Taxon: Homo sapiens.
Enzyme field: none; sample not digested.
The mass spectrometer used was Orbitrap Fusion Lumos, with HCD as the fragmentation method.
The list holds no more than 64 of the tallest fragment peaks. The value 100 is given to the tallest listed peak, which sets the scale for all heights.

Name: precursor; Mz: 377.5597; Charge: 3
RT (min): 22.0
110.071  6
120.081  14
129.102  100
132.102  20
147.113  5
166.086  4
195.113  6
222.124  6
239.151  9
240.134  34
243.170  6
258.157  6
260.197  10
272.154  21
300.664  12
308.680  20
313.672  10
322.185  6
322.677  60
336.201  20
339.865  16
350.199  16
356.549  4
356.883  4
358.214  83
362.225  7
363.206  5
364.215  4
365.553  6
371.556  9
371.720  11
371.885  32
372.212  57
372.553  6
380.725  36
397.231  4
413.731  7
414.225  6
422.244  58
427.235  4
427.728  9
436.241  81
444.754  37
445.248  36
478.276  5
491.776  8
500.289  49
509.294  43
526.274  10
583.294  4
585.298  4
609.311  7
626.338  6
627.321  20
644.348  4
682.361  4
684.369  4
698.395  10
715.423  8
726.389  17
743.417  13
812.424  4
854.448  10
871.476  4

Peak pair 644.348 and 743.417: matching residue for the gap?
Measured gap 99.069 versus residue mass 99.068: a match to valine (V).

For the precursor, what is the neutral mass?
1129.657 Da. Working: subtract the proton mass 1.00728 from the m/z, then multiply by 3.

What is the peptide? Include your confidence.
RRTETVQKL (0.99)

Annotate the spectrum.
132.102: y(1)
260.197: y(2)
272.154: b(4)++
644.348: b(5)
322.677: b(5)++
743.417: b(6)
372.212: b(6)++
871.476: b(7)
436.241: b(7)++
500.289: b(8)++
243.170: y(2)-NH3
397.231: b(3)-NH3
526.274: b(4)-NH3
626.338: b(5)-H2O
627.321: b(5)-NH3
313.672: b(5)-H2O++
726.389: b(6)-NH3
363.206: b(6)-H2O++
854.448: b(7)-NH3
427.235: b(7)-H2O++
427.728: b(7)-NH3++
491.776: b(8)-NH3++
715.423: a(6)
371.556: prec-H2O+++
371.885: prec-NH3+++
258.157: int(RT)

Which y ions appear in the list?
y1 and y2.

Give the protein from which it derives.
Chloride intracellular channel protein 1 (CLIC1, O00299), residues 50 to 58.

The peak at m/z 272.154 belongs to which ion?
Ion: b(4)++. m/z: 272.154. Corresponds to the first 4 residues (RRTE), charge 2+.

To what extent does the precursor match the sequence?
The m/z should be 377.5595 in theory, so the error is +0.5 ppm.